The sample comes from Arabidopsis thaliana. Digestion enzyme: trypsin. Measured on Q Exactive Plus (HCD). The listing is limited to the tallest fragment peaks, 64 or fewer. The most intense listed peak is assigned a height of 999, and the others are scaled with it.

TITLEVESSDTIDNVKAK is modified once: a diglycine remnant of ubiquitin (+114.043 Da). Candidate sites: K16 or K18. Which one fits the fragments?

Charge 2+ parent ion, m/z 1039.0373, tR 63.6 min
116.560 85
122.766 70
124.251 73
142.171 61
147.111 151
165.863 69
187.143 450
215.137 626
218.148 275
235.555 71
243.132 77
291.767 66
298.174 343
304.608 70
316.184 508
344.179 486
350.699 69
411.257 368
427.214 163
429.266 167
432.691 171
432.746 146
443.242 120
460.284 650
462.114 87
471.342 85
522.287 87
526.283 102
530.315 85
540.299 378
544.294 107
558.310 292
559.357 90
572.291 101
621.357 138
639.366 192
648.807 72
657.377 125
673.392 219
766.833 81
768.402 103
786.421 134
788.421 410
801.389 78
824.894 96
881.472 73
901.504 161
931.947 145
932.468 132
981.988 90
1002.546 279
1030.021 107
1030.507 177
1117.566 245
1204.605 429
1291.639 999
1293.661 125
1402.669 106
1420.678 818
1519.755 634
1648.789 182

The modification is on K16: TITLEVESSDTIDNVK(+114.04)AK. Fits K16, not K18: y1 at 147.111 and y2 at 218.148.

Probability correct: 0.99
Annotation: 147.111 is y1, 218.148 is y2, 460.284 is y3, 559.357 is y4, 673.392 is y5, 788.421 is y6, 901.504 is y7, 1002.546 is y8, 1117.566 is y9, 1204.605 is y10, 1291.639 is y11, 1420.678 is y12, 1519.755 is y13, 1648.789 is y14, 824.894 is y14(2+), 215.137 is b2, 316.184 is b3, 429.266 is b4, 558.310 is b5, 657.377 is b6, 786.421 is b7, 1402.669 is y12-H2O, 298.174 is b3-H2O, 411.257 is b4-H2O, 540.299 is b5-H2O, 639.366 is b6-H2O, 768.402 is b7-H2O, 187.143 is a2, 530.315 is a5, 1030.021 is p-H2O(2+), 1030.507 is p-NH3(2+), 243.132 is internal LE, 344.179 is internal TLE